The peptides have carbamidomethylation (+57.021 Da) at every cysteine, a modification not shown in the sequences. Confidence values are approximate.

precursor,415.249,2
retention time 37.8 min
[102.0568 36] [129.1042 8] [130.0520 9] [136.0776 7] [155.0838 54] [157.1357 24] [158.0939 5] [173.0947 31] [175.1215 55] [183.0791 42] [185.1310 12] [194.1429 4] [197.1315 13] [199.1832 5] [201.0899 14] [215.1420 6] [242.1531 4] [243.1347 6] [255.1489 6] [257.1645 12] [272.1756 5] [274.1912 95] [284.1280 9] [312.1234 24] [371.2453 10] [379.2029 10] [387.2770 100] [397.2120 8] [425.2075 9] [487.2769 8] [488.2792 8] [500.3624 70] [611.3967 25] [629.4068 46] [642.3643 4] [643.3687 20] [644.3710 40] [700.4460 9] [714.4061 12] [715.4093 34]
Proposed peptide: EAELIVR, probability 0.99
Molecular formula: C36H64N10O12
Residues the ladder does not order: none
Fragment annotation:
mz,ion
102.0568,a1
158.0939,y1-NH3
173.0947,a2
175.1215,y1
183.0791,b2-H2O
201.0899,b2
257.1645,y2-NH3
274.1912,y2
312.1234,b3-H2O
387.2770,y3
425.2075,b4-H2O
500.3624,y4
611.3967,y5-H2O
629.4068,y5
700.4460,y6

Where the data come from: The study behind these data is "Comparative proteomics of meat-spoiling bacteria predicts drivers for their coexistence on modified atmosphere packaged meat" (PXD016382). Conditions of this sample: material: bacterial cells; medium: meat simulation medium; time: exponential growth phase. Proteolysis: trypsin. The peptide ions were fragmented by HCD; the mass spectrometer was Q Exactive HF-X.